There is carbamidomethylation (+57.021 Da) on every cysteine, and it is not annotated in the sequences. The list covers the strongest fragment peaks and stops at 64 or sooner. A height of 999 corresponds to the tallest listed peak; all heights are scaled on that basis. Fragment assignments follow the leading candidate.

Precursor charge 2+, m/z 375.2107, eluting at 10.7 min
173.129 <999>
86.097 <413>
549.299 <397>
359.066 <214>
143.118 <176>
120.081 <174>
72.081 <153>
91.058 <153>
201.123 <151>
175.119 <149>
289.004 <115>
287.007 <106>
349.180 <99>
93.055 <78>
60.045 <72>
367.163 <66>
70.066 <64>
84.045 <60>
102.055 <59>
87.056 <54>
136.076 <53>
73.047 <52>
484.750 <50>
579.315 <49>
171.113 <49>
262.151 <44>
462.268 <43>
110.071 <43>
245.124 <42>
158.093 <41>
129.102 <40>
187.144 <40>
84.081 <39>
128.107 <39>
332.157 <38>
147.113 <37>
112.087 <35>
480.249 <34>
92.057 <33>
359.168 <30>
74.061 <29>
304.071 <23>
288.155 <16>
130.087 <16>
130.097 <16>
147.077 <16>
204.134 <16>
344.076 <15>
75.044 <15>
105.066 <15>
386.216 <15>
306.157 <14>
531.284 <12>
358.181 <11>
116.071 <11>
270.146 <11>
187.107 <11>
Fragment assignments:
m/z 175.12: y1+
m/z 262.15: y2+
m/z 349.18: y3+
m/z 462.27: y4+
m/z 549.30: y5+
m/z 201.12: b2+
m/z 288.16: b3+
m/z 158.09: y1-NH3+
m/z 245.12: y2-NH3+
m/z 332.16: y3-NH3+
m/z 531.28: y5-H2O+
m/z 270.15: b3-H2O+
m/z 60.05: a1+
m/z 173.13: a2+
m/z 86.10: imm. L/I
m/z 112.09: imm. R-NH3
Possible peptides:
  SISLSSR | 0.30
  SLSLSSR | 0.30
  SLSISSR | 0.30
These differ only by I and L, which have the same mass.

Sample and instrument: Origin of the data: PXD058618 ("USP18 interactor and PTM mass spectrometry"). Sampled organism(s): Homo sapiens. The sample: strain: HEK293T; material: cells (immunoprecipitate gel band); extract: anti-FLAG immunoprecipitation. Digestion: trypsin. Spectra were acquired by HCD fragmentation; the instrument was Q Exactive HF.